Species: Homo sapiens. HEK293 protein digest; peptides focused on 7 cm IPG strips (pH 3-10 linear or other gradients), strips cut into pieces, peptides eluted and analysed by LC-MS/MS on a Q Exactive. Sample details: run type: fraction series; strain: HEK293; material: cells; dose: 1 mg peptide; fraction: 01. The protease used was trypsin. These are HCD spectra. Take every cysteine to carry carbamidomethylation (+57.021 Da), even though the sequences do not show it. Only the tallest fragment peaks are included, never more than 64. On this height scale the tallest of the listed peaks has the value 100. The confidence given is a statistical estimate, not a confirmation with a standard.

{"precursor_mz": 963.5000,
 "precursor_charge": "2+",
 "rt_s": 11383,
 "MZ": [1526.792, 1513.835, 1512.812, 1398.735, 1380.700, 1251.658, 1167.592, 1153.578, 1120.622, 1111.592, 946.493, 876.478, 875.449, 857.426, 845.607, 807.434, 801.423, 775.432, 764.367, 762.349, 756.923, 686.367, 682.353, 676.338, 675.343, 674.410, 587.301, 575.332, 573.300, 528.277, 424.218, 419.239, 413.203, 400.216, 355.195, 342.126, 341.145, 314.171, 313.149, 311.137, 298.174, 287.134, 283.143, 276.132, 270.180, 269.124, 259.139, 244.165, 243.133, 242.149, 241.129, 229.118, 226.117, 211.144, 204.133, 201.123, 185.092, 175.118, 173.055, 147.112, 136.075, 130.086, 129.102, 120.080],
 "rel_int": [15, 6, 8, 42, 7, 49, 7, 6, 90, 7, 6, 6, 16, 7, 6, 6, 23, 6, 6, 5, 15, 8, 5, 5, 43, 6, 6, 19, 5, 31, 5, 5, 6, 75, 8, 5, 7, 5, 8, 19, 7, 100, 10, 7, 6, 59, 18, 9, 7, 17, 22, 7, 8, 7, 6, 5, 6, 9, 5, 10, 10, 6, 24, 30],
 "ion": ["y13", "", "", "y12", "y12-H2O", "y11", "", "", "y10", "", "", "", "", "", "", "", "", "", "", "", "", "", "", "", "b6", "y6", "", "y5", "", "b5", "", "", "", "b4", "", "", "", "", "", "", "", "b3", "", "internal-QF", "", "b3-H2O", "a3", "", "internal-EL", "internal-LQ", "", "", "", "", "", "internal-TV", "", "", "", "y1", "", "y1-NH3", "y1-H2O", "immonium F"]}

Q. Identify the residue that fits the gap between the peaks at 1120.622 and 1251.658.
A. The residue mass of methionine (M) is 131.040, which matches the gap of 131.036.

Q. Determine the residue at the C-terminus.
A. Lysine, K.

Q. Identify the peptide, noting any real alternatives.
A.
  (+43.01)-GSVLQFMPFTTVSELVK (confidence 99%)

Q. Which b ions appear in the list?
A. b3, b4, b5 and b6.

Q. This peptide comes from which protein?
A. Mediator of RNA polymerase II transcription subunit 24 (MED24, O75448), residues 941 to 957.

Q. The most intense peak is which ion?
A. The ion at m/z 287.134 is b3, corresponding to the first 3 residues (GSV), charge 1+.

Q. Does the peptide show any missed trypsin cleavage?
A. Missed sites: 0.